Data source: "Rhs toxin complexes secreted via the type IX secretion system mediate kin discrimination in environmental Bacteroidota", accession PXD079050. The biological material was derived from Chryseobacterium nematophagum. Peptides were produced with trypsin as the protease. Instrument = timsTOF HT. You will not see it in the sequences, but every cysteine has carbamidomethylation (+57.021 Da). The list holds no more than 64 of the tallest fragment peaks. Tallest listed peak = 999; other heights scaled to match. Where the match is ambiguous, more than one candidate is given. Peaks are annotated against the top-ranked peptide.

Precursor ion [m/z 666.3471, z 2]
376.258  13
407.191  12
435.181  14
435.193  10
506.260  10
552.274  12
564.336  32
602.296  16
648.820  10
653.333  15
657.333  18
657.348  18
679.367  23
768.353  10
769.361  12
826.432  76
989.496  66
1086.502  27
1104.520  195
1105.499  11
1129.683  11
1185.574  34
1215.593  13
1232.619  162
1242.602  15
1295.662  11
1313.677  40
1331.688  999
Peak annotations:
y3 +TKK	376.258
y5 +TS	564.336
y6 +N[+0.9840]	679.367
y7 +F	826.432
y8 +Y	989.496
y9 +D	1104.520
y10 +K	1232.619
b4	506.260
b5 +F	653.333
b6 +N[+0.9840]	768.353
b10	1185.574
y9-H2O	1086.502
y10-NH3	1215.593
precursor-H2O++	657.333
precursor	1331.688
KDY internal	407.191
Likeliest peptide: VKDYFN[+0.9840]TSTKK (prob. 99%)
Mods: deamidation on N6
Theoretical neutral mass: 1330.6769 Da
Error: +2.1 ppm
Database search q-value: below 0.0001
From protein: 1-phosphatidylinositol phosphodiesterase (D1632_04085, A0A3M7LGE2)
Position in protein: 297-307
Taxon: Chryseobacterium nematophagum
Precursor neutral mass: 1330.680 Da